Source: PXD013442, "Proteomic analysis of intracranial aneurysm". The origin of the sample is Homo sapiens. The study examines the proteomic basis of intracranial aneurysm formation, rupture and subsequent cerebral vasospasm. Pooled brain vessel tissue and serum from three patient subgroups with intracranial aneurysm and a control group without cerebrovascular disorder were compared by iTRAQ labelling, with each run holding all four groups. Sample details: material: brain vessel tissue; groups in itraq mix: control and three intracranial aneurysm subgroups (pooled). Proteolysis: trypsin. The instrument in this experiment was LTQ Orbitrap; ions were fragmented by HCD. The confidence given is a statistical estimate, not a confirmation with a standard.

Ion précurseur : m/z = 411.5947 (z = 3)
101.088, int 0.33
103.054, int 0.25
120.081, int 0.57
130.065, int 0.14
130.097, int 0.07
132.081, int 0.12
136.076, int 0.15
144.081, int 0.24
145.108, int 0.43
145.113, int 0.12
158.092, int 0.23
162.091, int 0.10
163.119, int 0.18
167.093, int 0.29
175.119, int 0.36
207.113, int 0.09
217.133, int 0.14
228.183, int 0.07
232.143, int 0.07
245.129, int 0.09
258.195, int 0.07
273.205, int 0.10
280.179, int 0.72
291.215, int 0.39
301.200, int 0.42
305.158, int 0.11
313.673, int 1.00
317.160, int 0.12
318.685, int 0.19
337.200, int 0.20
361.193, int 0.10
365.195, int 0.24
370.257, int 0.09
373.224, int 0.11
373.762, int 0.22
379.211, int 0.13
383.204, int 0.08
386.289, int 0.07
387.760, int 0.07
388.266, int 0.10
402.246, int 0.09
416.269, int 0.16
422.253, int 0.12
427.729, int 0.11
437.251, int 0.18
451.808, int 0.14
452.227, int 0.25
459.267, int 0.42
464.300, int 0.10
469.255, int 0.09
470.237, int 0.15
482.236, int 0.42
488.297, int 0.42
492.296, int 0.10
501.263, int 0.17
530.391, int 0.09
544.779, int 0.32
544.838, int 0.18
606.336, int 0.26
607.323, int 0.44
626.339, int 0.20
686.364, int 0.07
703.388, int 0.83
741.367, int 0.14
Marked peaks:
mz,ion
175.119,y1 +R
402.246,y3 +VQ
459.267,y4 +G
606.336,y5 +F
703.388,y6 +P
488.297,y7++ +K(+144.10)
258.195,b1 +(+144.10)-L
530.391,b2 +K(+144.10)
387.760,b4++ +PF
416.269,b5++ +G
158.092,y1-NH3
686.364,y6-NH3
120.081,F immonium
145.108,whole tag
ID: (+144.10)-LK(+144.10)PFGVQR
P(correct): 0.99
Competing matches: none found
Modifications: an iTRAQ 4-plex tag on the N-terminus and an iTRAQ 4-plex tag on K2
Molecular formula: C52[13C]6H97N15[15N]2O12
Intensity explained: 29%
Backbone bonds with an ion: 6 of 7
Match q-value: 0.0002
Organism: Homo sapiens
Neutral mass: 1231.762 Da